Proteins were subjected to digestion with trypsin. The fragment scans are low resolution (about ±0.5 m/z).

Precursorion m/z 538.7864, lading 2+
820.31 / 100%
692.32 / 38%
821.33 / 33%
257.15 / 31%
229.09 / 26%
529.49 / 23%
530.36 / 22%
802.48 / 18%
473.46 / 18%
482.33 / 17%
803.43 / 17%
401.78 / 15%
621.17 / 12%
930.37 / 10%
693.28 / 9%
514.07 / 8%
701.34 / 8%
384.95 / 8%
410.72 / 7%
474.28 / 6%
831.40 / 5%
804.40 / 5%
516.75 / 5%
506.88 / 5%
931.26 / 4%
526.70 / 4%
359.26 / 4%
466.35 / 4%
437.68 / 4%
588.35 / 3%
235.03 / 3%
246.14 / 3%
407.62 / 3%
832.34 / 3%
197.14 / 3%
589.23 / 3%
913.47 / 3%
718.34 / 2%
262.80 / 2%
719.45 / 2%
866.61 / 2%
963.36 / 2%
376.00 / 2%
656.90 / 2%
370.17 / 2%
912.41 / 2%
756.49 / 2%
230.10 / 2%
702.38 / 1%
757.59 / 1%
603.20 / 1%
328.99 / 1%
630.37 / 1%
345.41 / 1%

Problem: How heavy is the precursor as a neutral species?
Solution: 1075.558 Da, obtained as 2 × (m/z − 1.00728).

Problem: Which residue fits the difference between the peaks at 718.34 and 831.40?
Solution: The gap amounts to 113.06; the matching residue is leucine or isoleucine (L/I) at residue mass 113.08.

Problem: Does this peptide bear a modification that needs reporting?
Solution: Yes: methylation on E2 and oxidation on M5.

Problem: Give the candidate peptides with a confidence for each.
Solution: IE(me)QAM(ox)DLVK 0.90

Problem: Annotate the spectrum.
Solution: [(229.09, "a2 or y2-17"), (246.14, "y2"), (257.15, "b2"), (359.26, "y3"), (384.95, "b3"), (401.78, "y7-18(2+)"), (410.72, "y7(2+)"), (473.46, "y8-18(2+)"), (482.33, "y8(2+)"), (529.49, "p-18(2+)"), (621.17, "y5"), (692.32, "y6"), (693.28, "y6 13C"), (701.34, "b6-17"), (702.38, "b6-17 13C"), (718.34, "b6"), (802.48, "y7-18"), (820.31, "y7"), (821.33, "y7 13C"), (831.40, "b7"), (832.34, "b7 13C"), (913.47, "b8-17"), (930.37, "b8"), (931.26, "b8 13C")]

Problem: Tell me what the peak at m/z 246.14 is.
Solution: The ion at m/z 246.14 is y2, corresponding to the last 2 residues (VK), charge 1+.

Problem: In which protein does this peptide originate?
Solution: TSC22 domain family protein 1 (TSC22D1, Q15714), residues 984 to 992; number of other genes with the same peptide: 3.

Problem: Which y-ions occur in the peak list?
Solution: y2, y3, y5, y6, y7 and y8.